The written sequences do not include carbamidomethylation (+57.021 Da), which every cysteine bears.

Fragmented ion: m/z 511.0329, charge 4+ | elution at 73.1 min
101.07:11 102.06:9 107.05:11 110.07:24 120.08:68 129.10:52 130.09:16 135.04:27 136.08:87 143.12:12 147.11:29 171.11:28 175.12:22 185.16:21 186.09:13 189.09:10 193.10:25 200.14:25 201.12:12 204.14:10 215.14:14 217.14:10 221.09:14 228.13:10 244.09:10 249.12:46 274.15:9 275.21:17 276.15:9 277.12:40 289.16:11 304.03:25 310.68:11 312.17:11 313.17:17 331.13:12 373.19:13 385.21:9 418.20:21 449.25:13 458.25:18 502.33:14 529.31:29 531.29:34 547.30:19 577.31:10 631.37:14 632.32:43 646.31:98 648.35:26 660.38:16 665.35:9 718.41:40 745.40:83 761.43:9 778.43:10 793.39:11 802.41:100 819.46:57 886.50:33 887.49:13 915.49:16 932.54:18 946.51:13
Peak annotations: 147.11 y1 +K, 275.21 y2 +K, 502.33 y4 +NI, 631.37 y5 +E, 718.41 y6 +S, 819.46 y7 +T, 932.54 y8 +L, 449.25 b4, 577.31 b5 +Q, 289.16 b5++, 648.35 b6 +A, 761.43 b7 +L, 946.51 b9 +QG, 129.10 y1-H2O, 130.09 y1-NH3, 632.32 y11-NH3++, 171.11 a2, 547.30 int PLHQA, 660.38 int PLHQAL, 101.07 immonium Q, 102.06 immonium E, 110.07 immonium H, 136.08 immonium Y
Match: TPLHQALQGYLTSENIKK [secure, 99%]
Modifications: none | Formula: C91H149N25O28 | Calculated mass: 2040.1004 Da | Explained intensity: 37% | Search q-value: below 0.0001 | Source protein: anthranilate synthase (trpE_2, A0AAI8MLN8) | Protein positions: 76-93 | Residues the ladder does not order: T1-H4, Q8-G9, N15-I16

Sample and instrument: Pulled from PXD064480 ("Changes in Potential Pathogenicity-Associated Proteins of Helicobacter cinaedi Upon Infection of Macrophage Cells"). The sample was sourced from Helicobacter cinaedi CCUG 18818 = ATCC BAA-847. Sample details: strain: ATCC BAA-847. For digestion, trypsin was used. Instrument used: Q Exactive HF.